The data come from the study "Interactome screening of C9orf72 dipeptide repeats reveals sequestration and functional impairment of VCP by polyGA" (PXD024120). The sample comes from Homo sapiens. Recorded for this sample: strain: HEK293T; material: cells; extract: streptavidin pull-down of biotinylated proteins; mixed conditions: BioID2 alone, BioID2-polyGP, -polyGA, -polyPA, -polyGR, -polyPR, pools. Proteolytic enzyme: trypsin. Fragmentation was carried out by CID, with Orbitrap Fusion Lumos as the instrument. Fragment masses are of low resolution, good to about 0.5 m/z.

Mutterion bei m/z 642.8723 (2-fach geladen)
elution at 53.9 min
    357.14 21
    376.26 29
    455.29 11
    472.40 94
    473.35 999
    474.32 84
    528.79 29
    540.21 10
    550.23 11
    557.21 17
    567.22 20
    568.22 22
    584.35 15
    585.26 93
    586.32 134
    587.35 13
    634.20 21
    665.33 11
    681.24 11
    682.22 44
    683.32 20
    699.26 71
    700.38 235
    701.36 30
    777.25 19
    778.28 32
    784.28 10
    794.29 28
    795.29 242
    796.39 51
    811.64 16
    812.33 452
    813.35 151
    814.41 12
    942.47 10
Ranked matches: {"DINELNLPK(tmt)": 0.99}
PTMs: a TMT 6/10/11-plex tag on K9
Molecular formula: C54[13C]4H98N13[15N]O18
Calculated monoisotopic mass: 1283.7288 Da
Bond coverage: 5 of 8
Species: Homo sapiens
Residues the ladder does not order: D1-I2, N3-L5
Matched peaks: 473.35: y2 | 812.33: b7 | 795.29: b7-NH3 | 700.38: y4 | 813.35: b7 13C | 586.32: y3 | 585.26: b5 | 474.32: y2 13C | 699.26: b6 | 682.22: b6-NH3 | 701.36: y4 13C | 528.79: y7^2 | 376.26: y1 | 794.29: b7-H2O | 568.22: b5-NH3 | 567.22: b5-H2O | 587.35: y3 13C